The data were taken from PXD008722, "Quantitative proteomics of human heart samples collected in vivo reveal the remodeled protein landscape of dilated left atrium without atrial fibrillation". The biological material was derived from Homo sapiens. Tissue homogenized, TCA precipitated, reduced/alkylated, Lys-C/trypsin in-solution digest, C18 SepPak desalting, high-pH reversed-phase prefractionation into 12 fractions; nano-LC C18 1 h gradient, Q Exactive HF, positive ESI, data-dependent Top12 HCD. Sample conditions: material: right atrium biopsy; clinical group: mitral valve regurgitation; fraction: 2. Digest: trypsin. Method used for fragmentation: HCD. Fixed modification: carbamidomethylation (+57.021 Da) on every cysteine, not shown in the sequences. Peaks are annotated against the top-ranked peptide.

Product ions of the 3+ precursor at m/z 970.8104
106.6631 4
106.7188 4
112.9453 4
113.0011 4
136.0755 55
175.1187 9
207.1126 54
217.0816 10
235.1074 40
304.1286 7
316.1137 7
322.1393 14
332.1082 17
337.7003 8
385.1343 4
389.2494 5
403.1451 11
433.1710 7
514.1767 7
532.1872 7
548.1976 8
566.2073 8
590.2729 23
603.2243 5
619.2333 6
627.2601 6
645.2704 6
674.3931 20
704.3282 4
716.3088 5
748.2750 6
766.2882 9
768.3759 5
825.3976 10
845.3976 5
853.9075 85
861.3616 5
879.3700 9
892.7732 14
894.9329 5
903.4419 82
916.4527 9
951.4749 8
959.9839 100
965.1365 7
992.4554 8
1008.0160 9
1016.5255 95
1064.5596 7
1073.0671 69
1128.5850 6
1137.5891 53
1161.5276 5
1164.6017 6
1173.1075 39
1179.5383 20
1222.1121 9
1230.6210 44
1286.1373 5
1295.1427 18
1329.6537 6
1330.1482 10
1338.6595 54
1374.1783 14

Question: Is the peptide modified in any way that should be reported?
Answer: Negative.

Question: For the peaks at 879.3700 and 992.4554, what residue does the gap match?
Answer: Here the gap is 113.0854, a match for leucine or isoleucine (L/I) with its residue mass of 113.0841.

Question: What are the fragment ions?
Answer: y16++ 959.9839, y17++ 1016.5255, y14++ 853.9075, y15++ 903.4419, y18++ 1073.0671, immonium Y 136.0755, y23++ 1338.6595, a2 207.1126, y19++ 1137.5891, y21++ 1230.6210, b2 235.1074, y20++ 1173.1075, y9++ 590.2729, y5 674.3931, y9 1179.5383, y22++ 1295.1427, int(SED) 332.1082, y23+++ 892.7732, b3 322.1393, y24++ 1374.1783, int(ASED) 403.1451, y23-NH3++ 1330.1482, y13++ 825.3976, int(SE) 217.0816, y17-NH3++ 1008.0160, b8 879.3700, y21-NH3++ 1222.1121, y1 175.1187, y24+++ 916.4527, b7 766.2882, y5++ 337.7003, y16-NH3++ 951.4749, b5 566.2073, b5-H2O 548.1976, b9 992.4554, parent-NH3+++ 965.1365, y18-NH3++ 1064.5596, b3-H2O 304.1286, int(EDA) 316.1137, b4-H2O 433.1710, b6-H2O 619.2333, y19-H2O++ 1128.5850, b7-H2O 748.2750, y20-NH3++ 1164.6017, y23-H2O++ 1329.6537, y9-H2O 1161.5276, y15-NH3++ 894.9329, y22-H2O++ 1286.1373, y12++ 768.3759, b8-H2O 861.3616, y3 389.2494, y14-NH3++ 845.3976, y11++ 704.3282

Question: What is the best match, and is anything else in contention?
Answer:
1. YASEDAELLLVGNKLDCETDREITR: 99%